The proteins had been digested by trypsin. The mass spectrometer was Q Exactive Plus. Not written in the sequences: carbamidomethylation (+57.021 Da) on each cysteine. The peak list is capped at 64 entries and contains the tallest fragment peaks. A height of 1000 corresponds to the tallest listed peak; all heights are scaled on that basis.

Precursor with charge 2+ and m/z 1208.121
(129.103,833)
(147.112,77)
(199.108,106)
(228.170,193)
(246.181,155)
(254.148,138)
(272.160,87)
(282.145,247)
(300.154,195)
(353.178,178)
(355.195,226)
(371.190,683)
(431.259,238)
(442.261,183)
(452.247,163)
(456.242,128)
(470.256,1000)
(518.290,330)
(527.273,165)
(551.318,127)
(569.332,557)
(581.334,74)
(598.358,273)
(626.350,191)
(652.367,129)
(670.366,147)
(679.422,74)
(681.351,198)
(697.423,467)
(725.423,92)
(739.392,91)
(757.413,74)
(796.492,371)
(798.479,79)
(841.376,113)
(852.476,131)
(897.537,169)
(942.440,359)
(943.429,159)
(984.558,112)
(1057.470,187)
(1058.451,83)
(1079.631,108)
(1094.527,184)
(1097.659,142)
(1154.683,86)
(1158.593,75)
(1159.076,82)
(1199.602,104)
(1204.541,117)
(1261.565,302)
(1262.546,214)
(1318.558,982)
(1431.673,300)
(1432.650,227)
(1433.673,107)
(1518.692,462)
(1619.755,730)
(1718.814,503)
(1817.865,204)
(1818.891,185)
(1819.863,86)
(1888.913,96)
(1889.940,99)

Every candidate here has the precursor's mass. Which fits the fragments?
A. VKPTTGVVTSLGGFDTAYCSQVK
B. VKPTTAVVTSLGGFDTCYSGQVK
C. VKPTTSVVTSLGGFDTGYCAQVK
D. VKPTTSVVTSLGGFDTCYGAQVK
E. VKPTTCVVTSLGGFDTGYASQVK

B.

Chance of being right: 99%
Peak identities:
147.112	y1
246.181	y2
431.259	y4
518.290	y5
681.351	y6
841.376	y7
942.440	y8
1057.470	y9
1204.541	y10
1261.565	y11
1318.558	y12
1431.673	y13
1518.692	y14
1619.755	y15
1718.814	y16
1817.865	y17
1888.913	y18
1094.527	y21^2
1158.593	y22^2
228.170	b2
598.358	b6
697.423	b7
796.492	b8
897.537	b9
984.558	b10
1097.659	b11
1154.683	b12
129.103	y1-18
581.334	b6-17
679.422	b7-18
1079.631	b11-18
569.332	b12-17^2
1199.602	parent-17^2
199.108	PT internal
254.148	TAV-18 internal
272.160	TAV internal
282.145	PTT-18 internal
300.154	PTT internal
371.190	PTTA internal